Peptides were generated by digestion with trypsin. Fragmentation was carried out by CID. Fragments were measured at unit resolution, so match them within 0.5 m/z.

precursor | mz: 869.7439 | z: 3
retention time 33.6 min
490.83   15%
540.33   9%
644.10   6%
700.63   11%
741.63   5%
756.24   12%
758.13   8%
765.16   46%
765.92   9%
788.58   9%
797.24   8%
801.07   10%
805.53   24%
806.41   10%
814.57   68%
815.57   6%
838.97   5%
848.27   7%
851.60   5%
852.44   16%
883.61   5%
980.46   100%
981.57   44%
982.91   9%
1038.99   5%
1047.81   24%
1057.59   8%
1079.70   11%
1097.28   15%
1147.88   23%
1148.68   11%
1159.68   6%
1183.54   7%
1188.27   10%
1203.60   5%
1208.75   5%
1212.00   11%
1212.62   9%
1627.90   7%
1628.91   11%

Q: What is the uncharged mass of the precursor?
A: Using (m/z − 1.00728) × 3, the mass is 2606.210 Da.

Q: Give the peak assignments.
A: 883.61 y8, 980.46 y9 +P, 490.83 y9++, 1079.70 y10 +V, 540.33 y10++, 1208.75 y11 +E, 982.91 y18++, 1047.81 y19++ +E, 1097.28 y20++ +V, 1147.88 y21++ +T, 1183.54 y22++ +A, 1212.00 y23++ +G, 644.10 b13++, 765.16 b15++ +IE, 1627.90 b16 +V, 814.57 b16++, 756.24 b15-H2O++, 805.53 b16-H2O++, 700.63 b14++ or b8, 981.57 y9 13C

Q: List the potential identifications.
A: NAGATVEGQNSEKIEVPTSEANM(ox)SK (confidence 0.99)

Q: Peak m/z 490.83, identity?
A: The identity of the m/z 490.83 peak is y9++: the last 9 residues (PTSEANMSK), charge 2+.

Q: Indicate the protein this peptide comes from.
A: Putative cell wall binding repeat-containing protein (SAMN02745229_04032, A0A1M6G673, Butyrivibrio fibrisolvens), residues 1824 to 1848.

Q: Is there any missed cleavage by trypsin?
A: The number of missed sites is 1: after K13.